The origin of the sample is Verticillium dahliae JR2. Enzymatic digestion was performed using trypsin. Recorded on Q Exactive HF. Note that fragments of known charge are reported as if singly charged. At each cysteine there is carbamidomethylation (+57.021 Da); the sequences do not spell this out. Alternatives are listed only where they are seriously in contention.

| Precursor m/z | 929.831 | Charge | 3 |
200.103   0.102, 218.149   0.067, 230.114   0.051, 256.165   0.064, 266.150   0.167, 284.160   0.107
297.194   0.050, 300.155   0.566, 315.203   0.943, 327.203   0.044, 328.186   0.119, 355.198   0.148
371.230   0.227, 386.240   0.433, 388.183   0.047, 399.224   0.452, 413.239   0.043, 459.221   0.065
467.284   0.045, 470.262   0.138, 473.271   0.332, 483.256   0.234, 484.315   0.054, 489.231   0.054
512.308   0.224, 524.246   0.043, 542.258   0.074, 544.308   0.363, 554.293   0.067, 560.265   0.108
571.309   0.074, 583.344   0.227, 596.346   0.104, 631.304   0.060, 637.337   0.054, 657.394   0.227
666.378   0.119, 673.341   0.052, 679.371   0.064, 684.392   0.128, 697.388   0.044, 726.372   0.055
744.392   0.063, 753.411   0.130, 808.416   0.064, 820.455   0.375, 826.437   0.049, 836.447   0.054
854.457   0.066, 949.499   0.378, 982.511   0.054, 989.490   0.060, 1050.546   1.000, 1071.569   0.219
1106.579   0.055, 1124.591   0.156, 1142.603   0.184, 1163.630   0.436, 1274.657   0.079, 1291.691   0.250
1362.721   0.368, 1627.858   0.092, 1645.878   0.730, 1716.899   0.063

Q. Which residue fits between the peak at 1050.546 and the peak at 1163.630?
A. Between the peaks lies a gap of 113.084, matching leucine or isoleucine (L/I), for which the residue mass is 113.084.

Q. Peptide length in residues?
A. It contains 28 residues.

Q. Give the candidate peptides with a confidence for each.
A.
  ALDVLATSTQAAPSVAQLTEYLASAPAK	99%

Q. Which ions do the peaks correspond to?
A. 200.103 [internal QA]; 218.149 [y2+]; 230.114 [internal TQ]; 266.150 [internal PSV-H2O]; 284.160 [internal PSV]; 297.194 [y3-H2O+]; 300.155 [b3+]; 315.203 [y3+]; 328.186 [internal LDV]; 355.198 [internal APSV]; 371.230 [a4+]; 386.240 [y4+]; 388.183 [internal STQA]; 399.224 [b4+]; 473.271 [y5+]; 483.256 [internal PSVAQ]; 484.315 [a5+]; 512.308 [b5+]; 544.308 [y6+]; 583.344 [b6+]; 637.337 [y12-H2O++]; 657.394 [y7+]; 666.378 [b7-H2O+]; 684.392 [b7+]; 753.411 [b8-H2O+]; 820.455 [y8+]; 854.457 [b9-H2O+]; 949.499 [y9+]; 982.511 [b10-H2O+]; 1050.546 [y10+]; 1071.569 [b11+]; 1124.591 [b12-H2O+]; 1142.603 [b12+]; 1163.630 [y11+]; 1274.657 [y12-NH3+]; 1291.691 [y12+]; 1362.721 [y13+]; 1627.858 [y16-H2O+]; 1645.878 [y16+]

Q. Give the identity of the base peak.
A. Ion: y10+. m/z: 1050.546. Corresponds to the last 10 residues (TEYLASAPAK), charge 1+.

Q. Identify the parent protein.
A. Homoserine dehydrogenase (BJF96_g3036, A0A2J8CAD4), residues 63 to 90.

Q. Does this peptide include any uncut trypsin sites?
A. No site was missed.

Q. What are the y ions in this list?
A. y2, y3, y4, y5, y6, y7, y8, y9, y10, y11, y12, y13 and y16.